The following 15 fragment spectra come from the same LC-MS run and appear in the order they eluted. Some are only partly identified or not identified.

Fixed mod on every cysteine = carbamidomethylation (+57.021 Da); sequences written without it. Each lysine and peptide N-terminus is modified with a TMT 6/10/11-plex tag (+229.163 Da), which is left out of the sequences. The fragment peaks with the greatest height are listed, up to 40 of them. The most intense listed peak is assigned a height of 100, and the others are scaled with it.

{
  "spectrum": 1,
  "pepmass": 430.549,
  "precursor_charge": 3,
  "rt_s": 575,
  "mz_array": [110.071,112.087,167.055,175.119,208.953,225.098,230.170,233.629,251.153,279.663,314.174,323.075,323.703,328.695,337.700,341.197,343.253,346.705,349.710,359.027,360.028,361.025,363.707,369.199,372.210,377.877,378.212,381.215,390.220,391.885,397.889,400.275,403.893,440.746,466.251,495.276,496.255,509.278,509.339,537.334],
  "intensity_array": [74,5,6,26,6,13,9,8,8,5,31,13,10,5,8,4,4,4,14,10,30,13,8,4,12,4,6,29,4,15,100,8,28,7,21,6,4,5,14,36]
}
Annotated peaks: 175.12: y1 | 369.20: y3 | 466.25: y4 | 233.63: y4++ | 251.15: b2++ | 279.66: b3++ | 314.17: b4-H3PO4++ | 363.71: b5-H3PO4++ | 440.75: b7-H3PO4++ | 509.28: b8-H3PO4++ | 397.89: parent-H3PO4+++ | 110.07: imm H | 112.09: imm R-NH3 | 230.17: intact tag
Interpretation: RDGS(ph)VPGHR (0.99)
Intensity explained: 51%; Observed mass: 1288.625 Da; Stretches of unproven order: R1-D2, S4-V5, G7-H8

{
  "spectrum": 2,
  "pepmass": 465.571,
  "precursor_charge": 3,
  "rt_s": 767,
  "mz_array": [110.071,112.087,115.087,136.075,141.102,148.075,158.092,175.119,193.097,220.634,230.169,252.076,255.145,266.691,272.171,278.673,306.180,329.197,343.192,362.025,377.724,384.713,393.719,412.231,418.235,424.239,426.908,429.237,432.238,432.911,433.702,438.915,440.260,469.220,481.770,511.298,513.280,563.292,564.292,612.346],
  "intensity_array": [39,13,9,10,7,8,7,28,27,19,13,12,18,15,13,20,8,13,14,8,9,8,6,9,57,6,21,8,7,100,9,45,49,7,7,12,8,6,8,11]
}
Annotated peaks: 175.12: y1 | 272.17: y2 | 440.26: y4 | 220.63: y4++ | 511.30: y5 | 612.35: y6 | 158.09: y1-NH3 | 255.15: y2-NH3 | 278.67: b3-H3PO4++ | 343.19: b4-H3PO4++ | 393.72: b5-H3PO4++ | 433.70: b5-H2O++ | 429.24: b6-H3PO4++ | 469.22: b6-H2O++ | 513.28: b8-H3PO4++ | 432.91: parent-H3PO4+++ | 112.09: imm R-NH3 | 230.17: intact tag
Interpretation: RTS(ph)ETAPAPR (0.80); RT(ph)SETAPAPR (0.15)
The site of the modification is ambiguous.
Observed mass: 1393.691 Da

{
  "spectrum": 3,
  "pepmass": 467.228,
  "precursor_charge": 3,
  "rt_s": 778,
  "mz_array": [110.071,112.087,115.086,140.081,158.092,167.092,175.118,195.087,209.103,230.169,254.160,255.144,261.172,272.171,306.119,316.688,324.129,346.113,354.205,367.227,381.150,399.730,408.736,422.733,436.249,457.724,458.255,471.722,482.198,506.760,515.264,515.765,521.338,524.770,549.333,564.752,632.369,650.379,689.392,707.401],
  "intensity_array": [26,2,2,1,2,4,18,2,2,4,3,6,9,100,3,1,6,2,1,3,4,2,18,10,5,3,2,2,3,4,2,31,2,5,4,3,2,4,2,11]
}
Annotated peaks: 175.12: y1 | 272.17: y2 | 367.23: b1 | 471.72: b6++ | 564.75: b8++ | 158.09: y1-NH3 | 254.16: y2-H2O | 255.14: y2-NH3 | 436.25: b2-H3PO4 | 549.33: b3-H3PO4 | 650.38: b4-H3PO4 | 707.40: b5-H3PO4 | 354.21: b5-H3PO4++ | 422.73: b6-H3PO4++ | 458.26: b7-H3PO4++ | 515.77: b8-H3PO4++ | 167.09: int. GH-CO | 195.09: int. GH | 209.10: int. HA | 324.13: int. HAD | 381.15: int. GHAD | 110.07: imm H | 112.09: imm R-NH3 | 230.17: intact tag
Interpretation: HS(ph)LTGHADPR (0.90); HSLT(ph)GHADPR (0.10)
The site of the modification is ambiguous.
Intensity explained: 81%; Observed mass: 1398.662 Da; Stretches of unproven order: S2-H6, A7-D8

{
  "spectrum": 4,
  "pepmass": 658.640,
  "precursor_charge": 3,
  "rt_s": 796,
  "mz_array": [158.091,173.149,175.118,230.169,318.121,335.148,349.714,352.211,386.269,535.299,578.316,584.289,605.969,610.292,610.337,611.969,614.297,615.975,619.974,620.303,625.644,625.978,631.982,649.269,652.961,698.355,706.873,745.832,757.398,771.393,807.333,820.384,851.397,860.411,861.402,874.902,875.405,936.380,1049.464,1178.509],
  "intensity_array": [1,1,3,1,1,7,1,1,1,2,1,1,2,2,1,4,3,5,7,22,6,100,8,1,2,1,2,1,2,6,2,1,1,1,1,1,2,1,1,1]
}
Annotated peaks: 175.12: y1 | 335.15: y2 | 649.27: y5 | 807.33: y7 | 936.38: y8 | 1049.46: y9 | 1178.51: y10 | 386.27: b1 | 584.29: b7++ | 820.38: b12++ | 158.09: y1-NH3 | 318.12: y2-NH3 | 745.83: y13-H3PO4++ | 349.71: b4-H3PO4++ | 535.30: b7-H3PO4++ | 706.87: b11-H3PO4++ | 771.39: b12-H3PO4++ | 625.98: parent-H3PO4+++ | 652.96: parent-NH3+++ | 230.17: intact tag
Interpretation: RS(ph)SRELESAGQECR (0.60); RSS(ph)RELESAGQECR (0.40)
The site of the modification is ambiguous.
Observed mass: 1972.898 Da

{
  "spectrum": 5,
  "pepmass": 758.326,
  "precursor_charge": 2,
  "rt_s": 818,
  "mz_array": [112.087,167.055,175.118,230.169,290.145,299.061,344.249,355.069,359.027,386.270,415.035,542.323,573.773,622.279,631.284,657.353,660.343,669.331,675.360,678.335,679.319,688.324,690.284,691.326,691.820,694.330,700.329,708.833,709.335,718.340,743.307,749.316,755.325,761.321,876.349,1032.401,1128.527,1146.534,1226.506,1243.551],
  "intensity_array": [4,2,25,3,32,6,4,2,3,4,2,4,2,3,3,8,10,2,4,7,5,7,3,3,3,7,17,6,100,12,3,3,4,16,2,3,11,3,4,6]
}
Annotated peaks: 175.12: y1 | 290.15: y2 | 690.28: y6 | 761.32: y7 | 876.35: y8 | 386.27: b1 | 755.33: b4 | 1226.51: b9 | 743.31: y7-H2O | 1032.40: y10-H3PO4 | 542.32: b3-H3PO4 | 657.35: b4-H3PO4 | 1128.53: b9-H3PO4 | 1243.55: b10-H3PO4 | 709.34: parent-H3PO4++ | 749.32: parent-H2O++ | 112.09: imm R-NH3 | 230.17: intact tag
Interpretation: RS(ph)SDAGPMDDR (0.50); RSS(ph)DAGPMDDR (0.50)
The site of the modification is ambiguous.
Observed mass: 1514.637 Da

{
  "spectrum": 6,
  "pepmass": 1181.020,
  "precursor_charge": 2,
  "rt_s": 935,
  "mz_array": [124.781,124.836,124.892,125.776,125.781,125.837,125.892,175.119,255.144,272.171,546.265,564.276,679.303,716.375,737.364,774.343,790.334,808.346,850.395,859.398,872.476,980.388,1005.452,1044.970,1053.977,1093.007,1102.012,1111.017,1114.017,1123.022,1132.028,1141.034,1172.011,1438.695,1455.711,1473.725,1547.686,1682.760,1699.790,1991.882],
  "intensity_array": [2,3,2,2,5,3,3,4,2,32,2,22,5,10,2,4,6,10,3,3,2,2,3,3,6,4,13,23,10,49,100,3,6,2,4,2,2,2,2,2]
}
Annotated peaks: 175.12: y1 | 272.17: y2 | 564.28: y4 | 679.30: y5 | 808.35: y6 | 980.39: y8 | 716.38: b6 | 872.48: b7 | 255.14: y2-NH3 | 546.27: y4-H2O | 790.33: y6-H2O | 1547.69: y13-H3PO4 | 774.34: y13-H3PO4++ | 1455.71: b13-H3PO4 | 1699.79: b15-H3PO4 | 850.40: b15-H3PO4++ | 1991.88: b17-H3PO4 | 1044.97: b18-H3PO4++ | 1132.03: parent-H3PO4++ | 1172.01: parent-H2O++
Interpretation: SAAAADRERGS(ph)GDEDYEPR (0.90)
Intensity explained: 61%; Observed mass: 2360.025 Da; Stretches of unproven order: S1-D6, E8-S11, G12-D13, Y16-E17

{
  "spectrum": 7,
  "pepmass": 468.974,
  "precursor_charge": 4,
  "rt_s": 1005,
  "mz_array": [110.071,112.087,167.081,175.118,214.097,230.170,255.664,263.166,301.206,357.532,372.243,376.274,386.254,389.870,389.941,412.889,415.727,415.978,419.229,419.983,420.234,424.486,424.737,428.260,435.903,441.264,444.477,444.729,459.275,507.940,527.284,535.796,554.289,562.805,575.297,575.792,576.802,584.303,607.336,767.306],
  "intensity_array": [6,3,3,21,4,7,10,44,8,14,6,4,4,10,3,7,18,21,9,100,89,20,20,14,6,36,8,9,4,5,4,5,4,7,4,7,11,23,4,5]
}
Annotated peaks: 175.12: y1 | 263.17: y4++ | 535.80: y8++ | 357.53: y8+++ | 301.21: b1 | 372.24: b2 | 527.28: y8-NH3++ | 441.26: b3-H3PO4 | 444.48: parent-H3PO4++++ | 112.09: imm R-NH3 | 230.17: intact tag | 444.73: parent-H3PO4++++ iso1
Interpretation: AAS(ph)PS(ph)PYREPPRR (0.95)
Intensity explained: 28%; Observed mass: 1871.867 Da; Stretches of unproven order: S3-S5, P6-E9, P10-R12

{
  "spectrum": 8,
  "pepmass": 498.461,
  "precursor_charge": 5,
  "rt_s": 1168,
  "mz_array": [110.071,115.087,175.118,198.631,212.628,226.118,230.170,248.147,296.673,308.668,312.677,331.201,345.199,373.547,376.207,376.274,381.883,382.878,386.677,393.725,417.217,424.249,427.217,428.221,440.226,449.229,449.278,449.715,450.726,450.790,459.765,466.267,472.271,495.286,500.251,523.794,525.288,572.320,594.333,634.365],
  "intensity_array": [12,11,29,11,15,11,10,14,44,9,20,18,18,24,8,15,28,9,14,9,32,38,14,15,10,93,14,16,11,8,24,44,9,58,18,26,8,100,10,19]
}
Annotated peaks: 175.12: y1 | 634.37: y6 | 459.77: y9++ | 523.79: y10++ | 572.32: y11++ | 381.88: y11+++ | 424.25: b2 | 212.63: b2++ | 495.29: b3 | 248.15: b3++ | 296.67: b4++ | 345.20: b5++ | 393.73: b6++ | 525.29: b9-H3PO4++ | 226.12: int. PQ | 110.07: imm H | 230.17: intact tag
Interpretation: GHAPPPPPS(ph)PTPQAGRPPPPAR (0.85); GHAPPPPPSPT(ph)PQAGRPPPPAR (0.15)
The site of the modification is ambiguous.
Intensity explained: 52%; Observed mass: 2487.269 Da; Stretches of unproven order: G1-H2, P7-T11, A14-R16, P17-A21

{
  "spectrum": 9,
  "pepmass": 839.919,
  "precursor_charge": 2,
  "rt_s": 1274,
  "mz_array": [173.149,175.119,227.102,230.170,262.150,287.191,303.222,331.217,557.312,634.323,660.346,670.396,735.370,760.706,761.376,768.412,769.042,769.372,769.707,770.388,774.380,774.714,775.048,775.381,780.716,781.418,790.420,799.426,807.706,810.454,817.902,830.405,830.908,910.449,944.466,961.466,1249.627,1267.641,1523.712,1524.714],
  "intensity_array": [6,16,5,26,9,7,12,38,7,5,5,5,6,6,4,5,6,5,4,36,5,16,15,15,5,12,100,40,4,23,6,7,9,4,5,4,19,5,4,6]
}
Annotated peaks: 175.12: y1 | 262.15: y2 | 944.47: y8 | 634.32: b4 | 735.37: b5 | 961.47: b7 | 830.91: parent-H2O++ | 230.17: intact tag
Interpretation: STSETPEVVEESR (0.90)
Intensity explained: 15%; Observed mass: 1677.823 Da; Stretches of unproven order: S1-E4, P6-E7, V8-E11

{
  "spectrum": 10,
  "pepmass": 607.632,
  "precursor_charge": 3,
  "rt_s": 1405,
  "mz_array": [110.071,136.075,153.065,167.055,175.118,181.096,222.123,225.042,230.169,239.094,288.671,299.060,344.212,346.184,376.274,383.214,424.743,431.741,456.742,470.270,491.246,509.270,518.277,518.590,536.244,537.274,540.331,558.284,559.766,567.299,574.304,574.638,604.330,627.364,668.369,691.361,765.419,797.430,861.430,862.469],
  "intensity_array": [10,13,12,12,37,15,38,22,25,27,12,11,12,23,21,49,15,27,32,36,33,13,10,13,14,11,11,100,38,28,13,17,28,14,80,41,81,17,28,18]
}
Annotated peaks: 175.12: y1 | 470.27: y4 | 668.37: y6 | 765.42: y7 | 383.21: y7++ | 862.47: y8 | 431.74: y8++ | 344.21: b1 | 491.25: b2 | 604.33: b3 | 691.36: b4 | 540.33: b3-CH4SO | 627.36: b4-CH4SO | 861.43: b6-H3PO4 | 230.17: intact tag
Interpretation: NM(ox)ISST(ph)PPPTPPTR (0.70); NM(ox)ISS(ph)TPPPTPPTR (0.25)
The site of the modification is ambiguous.
Observed mass: 1819.874 Da

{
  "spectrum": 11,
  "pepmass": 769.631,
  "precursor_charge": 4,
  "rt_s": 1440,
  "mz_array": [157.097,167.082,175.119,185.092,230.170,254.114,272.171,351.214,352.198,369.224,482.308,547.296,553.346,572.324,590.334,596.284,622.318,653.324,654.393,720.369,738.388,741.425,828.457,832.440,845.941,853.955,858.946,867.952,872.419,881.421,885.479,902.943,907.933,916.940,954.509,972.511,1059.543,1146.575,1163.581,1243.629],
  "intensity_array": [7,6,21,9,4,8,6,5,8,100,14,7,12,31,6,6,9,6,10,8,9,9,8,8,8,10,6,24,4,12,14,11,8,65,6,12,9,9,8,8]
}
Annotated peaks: 175.12: y1 | 272.17: y2 | 369.22: y3 | 482.31: y4 | 553.35: y5 | 654.39: y6 | 741.43: y7 | 828.46: y8 | 972.51: y10 | 1059.54: y11 | 1146.58: y12 | 1243.63: y13 | 622.32: y13++ | 590.33: b4 | 653.32: b10++ | 881.42: b16++ | 916.94: b17++ | 351.21: y3-H2O | 352.20: y3-NH3 | 572.32: b4-H2O | 954.51: b8-H3PO4 | 832.44: b16-H3PO4++ | 872.42: b16-H2O++ | 867.95: b17-H3PO4++ | 907.93: b17-H2O++ | 157.10: int. SP-CO | 167.08: int. SP-H2O | 185.09: int. SP | 230.17: intact tag
Interpretation: TATSPPTS(ph)PRPGSGTGAPSSSGSSTAIPPR (0.75); TATSPPT(ph)SPRPGSGTGAPSSSGSSTAIPPR (0.10); TATS(ph)PPTSPRPGSGTGAPSSSGSSTAIPPR (0.10)
The site of the modification is ambiguous.
Observed mass: 3074.495 Da

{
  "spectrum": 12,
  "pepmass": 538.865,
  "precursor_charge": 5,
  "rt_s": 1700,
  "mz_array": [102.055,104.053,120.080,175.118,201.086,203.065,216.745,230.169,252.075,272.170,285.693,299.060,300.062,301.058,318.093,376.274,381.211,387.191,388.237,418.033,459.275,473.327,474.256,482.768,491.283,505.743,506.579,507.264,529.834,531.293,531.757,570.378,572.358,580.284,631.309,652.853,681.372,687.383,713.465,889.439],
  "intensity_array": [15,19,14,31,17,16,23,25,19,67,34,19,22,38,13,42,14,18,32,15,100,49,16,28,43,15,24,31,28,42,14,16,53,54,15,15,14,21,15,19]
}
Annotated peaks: 175.12: y1 | 272.17: y2 | 531.76: y9++ | 580.28: y10++ | 387.19: y10+++ | 388.24: b2 | 459.28: b3 | 572.36: b4 | 687.38: b5 | 889.44: b7 | 681.37: y6-H3PO4 | 482.77: y9-H3PO4++ | 531.29: y10-H3PO4++ | 652.85: y13-H3PO4++ | 201.09: int. AE | 203.07: int. DS | 318.09: int. DSD | 381.21: int. PPSV | 102.06: imm E | 230.17: intact tag
Interpretation: SAALDSDAQAEAATPPSVPSRS(ph)PR (0.80); SAALDSDAQAEAATPPSVPS(ph)RSPR (0.10)
The site of the modification is ambiguous.
Observed mass: 2689.289 Da

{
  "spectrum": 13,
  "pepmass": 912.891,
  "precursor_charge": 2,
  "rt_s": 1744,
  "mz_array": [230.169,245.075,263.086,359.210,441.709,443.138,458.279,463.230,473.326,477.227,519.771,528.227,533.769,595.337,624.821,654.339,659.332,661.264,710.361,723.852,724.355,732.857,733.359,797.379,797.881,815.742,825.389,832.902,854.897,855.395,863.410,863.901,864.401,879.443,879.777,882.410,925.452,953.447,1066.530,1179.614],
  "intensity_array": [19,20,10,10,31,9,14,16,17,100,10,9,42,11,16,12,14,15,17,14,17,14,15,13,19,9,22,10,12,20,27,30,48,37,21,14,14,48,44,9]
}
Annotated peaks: 263.09: y2 | 359.21: b1 | 458.28: b2 | 595.34: b3 | 710.36: b4 | 825.39: b5 | 882.41: b6 | 953.45: b7 | 477.23: b7++ | 1066.53: b8 | 533.77: b8++ | 1179.61: b9 | 245.08: y2-H2O | 661.26: y6-H3PO4 | 864.40: b6-H2O | 624.82: b10-H3PO4++ | 732.86: b12-H3PO4++ | 797.38: b13-H3PO4++ | 925.45: a7 | 863.90: parent-H3PO4++ | 230.17: intact tag | 733.36: b12-H3PO4++ iso1 | 797.88: b13-H3PO4++ iso1
Interpretation: EVHDDGALLS(ph)SEED (0.90); EVHDDGALLSS(ph)EED (0.10)
The site of the modification is ambiguous.
Intensity explained: 66%; Observed mass: 1823.767 Da; Stretches of unproven order: S10-E12, E13-D14

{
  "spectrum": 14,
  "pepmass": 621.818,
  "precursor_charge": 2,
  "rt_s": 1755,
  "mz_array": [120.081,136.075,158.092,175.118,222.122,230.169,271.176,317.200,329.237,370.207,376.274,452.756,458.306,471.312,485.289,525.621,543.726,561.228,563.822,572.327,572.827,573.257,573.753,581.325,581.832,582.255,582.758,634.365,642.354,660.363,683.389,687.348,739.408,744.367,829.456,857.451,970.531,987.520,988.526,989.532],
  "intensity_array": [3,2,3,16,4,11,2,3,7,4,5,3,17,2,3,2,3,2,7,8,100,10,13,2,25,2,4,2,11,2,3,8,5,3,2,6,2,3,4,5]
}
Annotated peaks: 175.12: y1 | 458.31: y4 | 660.36: y6 | 317.20: b1 | 158.09: y1-NH3 | 271.18: y2-NH3 | 642.35: y6-H2O | 485.29: b3-H3PO4 | 572.33: b4-H3PO4 | 687.35: b5-H3PO4 | 744.37: b6-H3PO4 | 857.45: b7-H3PO4 | 970.53: b8-H3PO4 | 572.83: parent-H3PO4++ | 230.17: intact tag
Interpretation: SVS(ph)SDGLIR (0.70); SVSS(ph)DGLIR (0.25)
The site of the modification is ambiguous.
Observed mass: 1241.621 Da

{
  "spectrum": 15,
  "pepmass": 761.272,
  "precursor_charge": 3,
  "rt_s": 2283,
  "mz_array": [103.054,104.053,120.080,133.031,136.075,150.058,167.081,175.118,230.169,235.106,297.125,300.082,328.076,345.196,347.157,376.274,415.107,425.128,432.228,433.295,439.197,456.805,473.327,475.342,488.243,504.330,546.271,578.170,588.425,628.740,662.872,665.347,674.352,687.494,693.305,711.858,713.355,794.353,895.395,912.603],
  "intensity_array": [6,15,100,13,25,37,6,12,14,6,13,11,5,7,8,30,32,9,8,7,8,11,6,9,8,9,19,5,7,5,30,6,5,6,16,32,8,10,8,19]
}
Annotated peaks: 150.06: y1 | 297.13: y2 | 432.23: b2 | 546.27: b3 | 693.31: b4 | 794.35: b5 | 895.40: b6 | 104.05: imm M | 120.08: imm F | 136.08: imm Y | 230.17: intact tag
Interpretation: SDNM(ox)TTNEDGYDS(ph)DDFM (0.65); SDNM(ox)TT(ph)NEDGYDSDDFM (0.20); SDNM(ox)TTNEDGY(ph)DSDDFM (0.05)
The site of the modification is ambiguous.
Observed mass: 2280.794 Da

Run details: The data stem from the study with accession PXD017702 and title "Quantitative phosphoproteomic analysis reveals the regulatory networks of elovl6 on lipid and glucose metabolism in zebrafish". Material from Danio rerio was analysed. Sample details: material: liver; extract: IMAC phosphopeptide enrichment; tmt mix: wild type and elovl6 knockout livers. Protease: trypsin. The measurements used Q Exactive Plus as the mass spectrometer and HCD for fragmentation.